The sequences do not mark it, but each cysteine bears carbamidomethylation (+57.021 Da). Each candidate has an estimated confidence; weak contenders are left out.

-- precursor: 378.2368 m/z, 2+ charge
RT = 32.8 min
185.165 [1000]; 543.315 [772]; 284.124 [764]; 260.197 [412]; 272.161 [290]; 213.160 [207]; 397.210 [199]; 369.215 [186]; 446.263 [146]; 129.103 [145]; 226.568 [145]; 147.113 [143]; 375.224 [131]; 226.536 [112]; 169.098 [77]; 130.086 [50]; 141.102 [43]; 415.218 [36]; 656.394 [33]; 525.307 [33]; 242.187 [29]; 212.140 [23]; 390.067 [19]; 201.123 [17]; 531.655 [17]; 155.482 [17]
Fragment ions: 129.103 is y_1-H2O; 130.086 is y_1-NH3; 141.102 is internal PA-CO; 147.113 is y_1; 169.098 is internal PA; 185.165 is a_2; 213.160 is b_2; 242.187 is y_2-H2O; 260.197 is y_2; 272.161 is y_5++; 284.124 is internal PAD; 375.224 is y_3; 397.210 is internal LPAD; 446.263 is y_4; 525.307 is y_5-H2O; 543.315 is y_5; 656.394 is y_6
Potential peptides:
1. VLPADLK (confidence 98%)
Elemental formula: C35H62N8O10 | Calculated mass: 754.4589 Da | Intensity explained: 89% | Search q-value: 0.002 | Measured neutral mass: 754.459 Da | Order not shown by the fragments: none

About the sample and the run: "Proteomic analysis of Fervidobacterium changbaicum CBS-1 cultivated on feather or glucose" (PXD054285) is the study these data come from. The specimen is from Fervidobacterium changbaicum. Enzyme used for proteolysis: trypsin. The mass spectrometer used for acquisition was Orbitrap Exploris 480.